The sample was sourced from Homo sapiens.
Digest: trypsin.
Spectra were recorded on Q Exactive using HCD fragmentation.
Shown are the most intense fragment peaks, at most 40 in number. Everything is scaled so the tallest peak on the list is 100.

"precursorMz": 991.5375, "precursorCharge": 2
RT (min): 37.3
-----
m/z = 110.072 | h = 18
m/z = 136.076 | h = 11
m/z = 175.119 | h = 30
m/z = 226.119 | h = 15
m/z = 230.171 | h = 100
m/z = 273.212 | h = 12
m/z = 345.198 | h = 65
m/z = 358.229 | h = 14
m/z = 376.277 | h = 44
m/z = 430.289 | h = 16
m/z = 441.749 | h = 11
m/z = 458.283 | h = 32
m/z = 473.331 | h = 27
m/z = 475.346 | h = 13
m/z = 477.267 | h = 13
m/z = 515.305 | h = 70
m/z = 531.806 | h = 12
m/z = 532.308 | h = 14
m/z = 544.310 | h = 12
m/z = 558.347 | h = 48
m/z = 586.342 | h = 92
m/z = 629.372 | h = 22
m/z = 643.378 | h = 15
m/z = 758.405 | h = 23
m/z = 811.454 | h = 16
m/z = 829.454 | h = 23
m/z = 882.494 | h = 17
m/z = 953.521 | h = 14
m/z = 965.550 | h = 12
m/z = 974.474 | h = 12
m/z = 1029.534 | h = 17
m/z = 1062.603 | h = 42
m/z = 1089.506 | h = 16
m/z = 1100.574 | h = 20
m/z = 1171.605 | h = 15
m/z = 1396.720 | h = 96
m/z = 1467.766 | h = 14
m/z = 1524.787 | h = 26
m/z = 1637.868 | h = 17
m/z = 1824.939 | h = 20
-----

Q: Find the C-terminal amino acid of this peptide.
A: R (arginine).

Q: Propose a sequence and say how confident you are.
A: [TMT6plex]-DLGAPQAAAEAELAAAQR (fairly confident, 90%)

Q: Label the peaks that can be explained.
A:
m/z 230.17: tag ion
m/z 1396.72: y14
m/z 586.34: b4
m/z 515.31: b3
m/z 345.20: b1
m/z 558.35: a4
m/z 458.28: b2
m/z 175.12: y1
m/z 1524.79: y16
m/z 829.45: y8
m/z 629.37: y6
m/z 1100.57: y11
m/z 1029.53: y10
m/z 1637.87: y17
m/z 882.49: b7
m/z 811.45: b6
m/z 430.29: a2
m/z 226.12: internal-PQ
m/z 1171.61: y12
m/z 953.52: b8
m/z 1467.77: y15

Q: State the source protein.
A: Laminin subunit alpha-5 (LAMA5, O15230), residues 2330 to 2347.

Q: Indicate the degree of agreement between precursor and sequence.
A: By calculation the m/z is 991.5289, which means an error of +8.7 ppm.